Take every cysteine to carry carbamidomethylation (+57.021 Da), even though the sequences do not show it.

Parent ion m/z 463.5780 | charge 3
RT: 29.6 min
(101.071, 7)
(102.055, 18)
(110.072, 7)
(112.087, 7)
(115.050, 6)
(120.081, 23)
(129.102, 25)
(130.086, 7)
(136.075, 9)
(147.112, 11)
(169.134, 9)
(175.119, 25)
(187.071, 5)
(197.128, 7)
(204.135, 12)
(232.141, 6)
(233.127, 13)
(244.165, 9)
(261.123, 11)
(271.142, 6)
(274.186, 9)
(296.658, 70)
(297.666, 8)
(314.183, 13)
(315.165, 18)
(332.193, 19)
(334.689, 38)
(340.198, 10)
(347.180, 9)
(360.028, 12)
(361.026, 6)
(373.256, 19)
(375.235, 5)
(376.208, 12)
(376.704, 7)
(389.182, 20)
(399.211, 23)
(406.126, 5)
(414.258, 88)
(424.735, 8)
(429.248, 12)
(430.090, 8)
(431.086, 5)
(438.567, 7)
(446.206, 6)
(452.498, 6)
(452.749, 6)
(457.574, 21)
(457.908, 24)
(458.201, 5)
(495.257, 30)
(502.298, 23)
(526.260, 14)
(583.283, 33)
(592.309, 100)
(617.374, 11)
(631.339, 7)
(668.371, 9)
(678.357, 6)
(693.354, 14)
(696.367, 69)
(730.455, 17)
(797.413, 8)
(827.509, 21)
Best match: PK[GG]GEGLTPYQGK (prob. 99%)
Modifications: a diglycine remnant of ubiquitin on K2 | Precursor mass error: +1.9 ppm | Explained intensity: 58% | Backbone bonds with an ion: 9 of 11 | Organism: Mus musculus | Precursor neutral mass: 1387.712 Da
What each peak is: 101.07 is immonium Q; 102.06 is immonium E; 129.10 is y1-H2O; 130.09 is y1-NH3; 136.08 is immonium Y; 147.11 is y1; 187.07 is internal GE; 204.14 is y2; 233.13 is internal PY-CO; 261.12 is internal PY; 296.66 is y5 2+; 314.18 is y3-H2O; 315.17 is y3-NH3; 332.19 is y3; 340.20 is b2; 347.18 is y6 2+; 389.18 is internal PYQ; 399.21 is b7 2+; 446.21 is internal PYQG; 457.57 is parent-H2O 3+; 457.91 is parent-H2O 3+ M+1; 495.26 is y4; 526.26 is b4; 583.28 is b5; 592.31 is y5; 668.37 is a6; 678.36 is b6-H2O; 693.35 is y6; 696.37 is b6; 797.41 is b7

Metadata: The sample analysed here came from Mus musculus. The sample: material: macrophages; treatment: vehicle (PBS); extract: K-ε-GG ubiquitin remnant peptide enrichment. The protease here was trypsin. MS2 spectra: HCD, acquired on Q Exactive.